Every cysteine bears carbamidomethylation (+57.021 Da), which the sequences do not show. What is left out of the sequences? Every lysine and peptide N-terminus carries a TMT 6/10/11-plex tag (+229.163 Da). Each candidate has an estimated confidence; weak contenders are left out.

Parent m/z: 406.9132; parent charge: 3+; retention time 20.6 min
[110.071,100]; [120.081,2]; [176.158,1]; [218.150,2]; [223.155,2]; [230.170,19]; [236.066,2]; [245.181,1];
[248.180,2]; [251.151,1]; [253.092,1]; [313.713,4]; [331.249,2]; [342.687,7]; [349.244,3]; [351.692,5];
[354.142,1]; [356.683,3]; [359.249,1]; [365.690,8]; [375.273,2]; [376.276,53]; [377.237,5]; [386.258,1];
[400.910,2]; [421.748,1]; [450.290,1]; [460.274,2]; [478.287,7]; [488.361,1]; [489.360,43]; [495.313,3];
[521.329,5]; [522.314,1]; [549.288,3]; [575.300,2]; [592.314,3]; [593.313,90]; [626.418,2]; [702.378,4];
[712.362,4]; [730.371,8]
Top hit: unidentified
Neutral mass: 1217.718 Da

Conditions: Source species: Homo sapiens. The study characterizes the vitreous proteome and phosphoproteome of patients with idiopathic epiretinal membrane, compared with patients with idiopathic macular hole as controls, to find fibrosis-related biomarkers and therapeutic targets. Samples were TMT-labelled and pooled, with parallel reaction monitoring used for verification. Conditions of this sample: material: vitreous humor. The proteins underwent trypsin digestion. Instrument: Orbitrap Exploris 480; fragmentation: HCD.